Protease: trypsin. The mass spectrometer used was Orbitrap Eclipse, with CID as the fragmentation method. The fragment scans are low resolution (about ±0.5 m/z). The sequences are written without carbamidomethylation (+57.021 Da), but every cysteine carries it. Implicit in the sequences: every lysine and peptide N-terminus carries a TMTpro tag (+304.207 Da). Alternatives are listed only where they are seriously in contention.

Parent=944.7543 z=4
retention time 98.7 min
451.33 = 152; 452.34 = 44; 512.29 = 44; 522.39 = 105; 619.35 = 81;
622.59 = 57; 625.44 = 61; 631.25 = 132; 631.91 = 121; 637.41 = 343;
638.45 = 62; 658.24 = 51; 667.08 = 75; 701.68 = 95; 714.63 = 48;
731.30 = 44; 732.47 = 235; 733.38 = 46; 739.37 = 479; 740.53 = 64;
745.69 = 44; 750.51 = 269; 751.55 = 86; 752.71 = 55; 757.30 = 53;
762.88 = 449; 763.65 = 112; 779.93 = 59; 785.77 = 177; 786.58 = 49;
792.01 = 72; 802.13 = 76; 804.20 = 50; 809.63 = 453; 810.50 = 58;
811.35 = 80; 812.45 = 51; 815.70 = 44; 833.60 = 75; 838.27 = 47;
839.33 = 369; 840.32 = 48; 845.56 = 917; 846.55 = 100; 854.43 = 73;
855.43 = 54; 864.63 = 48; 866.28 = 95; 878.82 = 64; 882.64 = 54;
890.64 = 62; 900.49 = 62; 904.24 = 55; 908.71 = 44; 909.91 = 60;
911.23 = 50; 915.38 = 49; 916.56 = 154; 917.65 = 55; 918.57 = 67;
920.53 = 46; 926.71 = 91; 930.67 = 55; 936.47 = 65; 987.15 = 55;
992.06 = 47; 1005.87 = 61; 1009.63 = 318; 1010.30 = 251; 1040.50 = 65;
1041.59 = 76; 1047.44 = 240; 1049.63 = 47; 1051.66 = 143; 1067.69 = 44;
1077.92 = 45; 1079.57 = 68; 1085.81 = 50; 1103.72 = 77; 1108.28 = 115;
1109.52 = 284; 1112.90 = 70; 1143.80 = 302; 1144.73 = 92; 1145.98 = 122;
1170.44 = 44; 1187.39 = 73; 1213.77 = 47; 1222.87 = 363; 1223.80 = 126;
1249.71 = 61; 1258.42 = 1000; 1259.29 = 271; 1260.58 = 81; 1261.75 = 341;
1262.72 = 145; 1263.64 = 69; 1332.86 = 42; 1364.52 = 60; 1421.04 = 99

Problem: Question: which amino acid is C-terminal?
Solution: Lysine (K).

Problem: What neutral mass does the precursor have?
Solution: Mass (neutral) 3774.988 Da, computed as (m/z − 1.00728) × 4.

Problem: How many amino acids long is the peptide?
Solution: 30 residues long.

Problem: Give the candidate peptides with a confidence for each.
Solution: GTFVPDILHGNFQEGGQLASAAPDLWIDAK (0.99)

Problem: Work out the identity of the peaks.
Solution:
* 451.33 = y(1)
* 522.39 = y(2)
* 637.41 = y(3)
* 750.51 = y(4)
* 936.47 = y(5)
* 1049.63 = y(6)
* 1261.75 = y(8)
* 1332.86 = y(9)
* 866.28 = b(13)++
* 1051.66 = b(17)++
* 1108.28 = b(18)++
* 1143.80 = b(19)++
* 1222.87 = b(21)++
* 1258.42 = b(22)++
* 1421.04 = b(25)++
* 619.35 = y(3)-H2O
* 732.47 = y(4)-H2O
* 918.57 = y(5)-H2O
* 452.34 = y(1) isotope
* 638.45 = y(3) isotope
* 733.38 = y(4)-H2O isotope
* 751.55 = y(4) isotope
* 1262.72 = y(8) isotope

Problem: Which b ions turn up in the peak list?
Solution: b13, b17, b18, b19, b21, b22 and b25.

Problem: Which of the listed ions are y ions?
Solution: y1, y2, y3, y4, y5, y6, y8 and y9.